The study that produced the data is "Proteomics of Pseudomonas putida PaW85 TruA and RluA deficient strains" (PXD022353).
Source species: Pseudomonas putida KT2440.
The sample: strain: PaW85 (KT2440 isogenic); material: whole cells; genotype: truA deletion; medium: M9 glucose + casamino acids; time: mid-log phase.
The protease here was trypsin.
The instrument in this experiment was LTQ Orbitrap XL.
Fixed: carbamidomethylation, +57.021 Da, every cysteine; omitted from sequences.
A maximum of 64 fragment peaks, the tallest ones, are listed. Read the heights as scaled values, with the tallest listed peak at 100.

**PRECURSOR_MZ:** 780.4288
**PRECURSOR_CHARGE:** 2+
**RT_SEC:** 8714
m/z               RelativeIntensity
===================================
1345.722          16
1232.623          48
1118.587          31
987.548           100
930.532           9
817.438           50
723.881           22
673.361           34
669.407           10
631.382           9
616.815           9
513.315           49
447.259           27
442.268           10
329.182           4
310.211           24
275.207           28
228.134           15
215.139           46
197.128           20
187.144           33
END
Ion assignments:
y2 +KK 275.207
y4 +GD 447.259
y6 +AI 631.382
y8 +GE 817.438
y9 +L 930.532
y10 +G 987.548
y11 +M 1118.587
y12 +N 1232.623
y12 2+ 616.815
y13 +L 1345.722
y13 2+ 673.361
y14 2+ +T 723.881
b2 +IT 215.139
b4 +LN 442.268
b2-H2O 197.128
b3-H2O 310.211
a2 187.144
internal-LN 228.134
internal-TLN 329.182
Best candidate: ITLNMGLGEAIGDKK, secure, 99%
Modifications: none; Formula: C67H118N18O22S; Precursor error: +2.7 ppm